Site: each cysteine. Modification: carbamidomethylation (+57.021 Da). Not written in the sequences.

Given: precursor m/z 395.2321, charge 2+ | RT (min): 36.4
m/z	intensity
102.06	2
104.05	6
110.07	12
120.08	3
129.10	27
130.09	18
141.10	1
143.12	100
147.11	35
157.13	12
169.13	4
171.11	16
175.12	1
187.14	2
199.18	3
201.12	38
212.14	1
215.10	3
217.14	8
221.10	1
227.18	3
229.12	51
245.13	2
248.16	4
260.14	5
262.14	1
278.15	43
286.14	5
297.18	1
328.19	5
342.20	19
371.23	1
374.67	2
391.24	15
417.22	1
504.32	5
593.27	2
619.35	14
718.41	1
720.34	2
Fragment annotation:
y1: 147.11
y2: 278.15
y3: 391.24
y4: 504.32
y5: 619.35
b2: 171.11
b3: 286.14
y1-H2O: 129.10
y1-NH3: 130.09
y2-H2O: 260.14
a2: 143.12
internal II-CO: 199.18
internal DI-CO: 201.12
internal VD: 215.10
internal IM-CO: 217.14
internal II: 227.18
internal DI: 229.12
internal IM: 245.13
internal VDI: 328.19
internal DII: 342.20
immonium M: 104.05
Suggested sequence: AVDIIMK (confidence 99%)
Chemical formula: C35H64N8O10S | Bonds covered: 5 of 6 | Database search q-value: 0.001 | Neutral mass: 788.450 Da

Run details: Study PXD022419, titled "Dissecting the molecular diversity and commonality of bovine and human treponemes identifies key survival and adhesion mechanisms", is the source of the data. The sample: material: cell pellet. Enzyme used for proteolysis: trypsin. What were the spectra measured on? Q Exactive.